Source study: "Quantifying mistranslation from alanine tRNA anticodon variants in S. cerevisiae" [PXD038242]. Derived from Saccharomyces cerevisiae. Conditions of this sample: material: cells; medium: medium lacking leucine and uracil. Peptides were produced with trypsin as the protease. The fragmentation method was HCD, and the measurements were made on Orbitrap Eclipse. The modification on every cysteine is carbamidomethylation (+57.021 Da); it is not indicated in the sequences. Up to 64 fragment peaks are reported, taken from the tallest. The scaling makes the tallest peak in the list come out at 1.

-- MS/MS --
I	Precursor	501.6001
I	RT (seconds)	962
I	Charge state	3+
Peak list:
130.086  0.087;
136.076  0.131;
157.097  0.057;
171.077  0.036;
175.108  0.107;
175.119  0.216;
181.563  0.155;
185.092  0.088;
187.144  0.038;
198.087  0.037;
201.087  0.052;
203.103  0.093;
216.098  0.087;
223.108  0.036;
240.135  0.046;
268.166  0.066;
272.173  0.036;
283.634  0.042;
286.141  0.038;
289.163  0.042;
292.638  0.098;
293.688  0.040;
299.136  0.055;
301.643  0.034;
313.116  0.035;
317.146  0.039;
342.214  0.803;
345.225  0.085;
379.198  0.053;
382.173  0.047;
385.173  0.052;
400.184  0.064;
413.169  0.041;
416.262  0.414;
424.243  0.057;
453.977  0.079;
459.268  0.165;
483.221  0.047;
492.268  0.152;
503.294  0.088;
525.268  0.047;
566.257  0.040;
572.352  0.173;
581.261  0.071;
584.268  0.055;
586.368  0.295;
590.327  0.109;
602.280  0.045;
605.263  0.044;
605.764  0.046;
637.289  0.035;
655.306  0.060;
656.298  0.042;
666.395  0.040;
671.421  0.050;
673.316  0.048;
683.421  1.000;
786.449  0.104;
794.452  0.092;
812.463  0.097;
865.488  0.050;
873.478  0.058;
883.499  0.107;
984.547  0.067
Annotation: 175.119 y1 +R; 345.225 y2 +K[+42.0106]; 416.262 y3 +A; 586.368 y4 +K[+42.0106]; 293.688 y4++; 683.421 y5 +P; 342.214 y5++; 812.463 y6 +E; 883.499 y7 +A; 984.547 y8 +T; 203.103 b2 +TT; 666.395 y5-NH3; 794.452 y6-H2O; 865.488 y7-H2O; 185.092 b2-H2O; 286.141 b3-H2O; 400.184 b4-H2O; 602.280 b6-H2O; 673.316 b7-H2O; 175.108 a2; 198.087 internal-TN-H2O; 201.087 internal-AE; 216.098 internal-TN; 268.166 internal-PK[+42.0106]; 299.136 internal-TTN-H2O; 317.146 internal-TTN
Plausible peptides: {"TTTNTTAEPK[+42.0106]AK[+42.0106]R": "very likely, 90%"}
Mods: acetylation on K10 and acetylation on K12 | Elemental formula: C62H107N19O24 | Calculated mass: 1501.7736 Da | Precursor mass error: +3.2 ppm | Explained intensity: 61% | Bond coverage: 9 of 12 | Protein match: Transcription initiation factor TFIID subunit 14 (TAF14, P35189) | Stretches of unproven order: T3-T5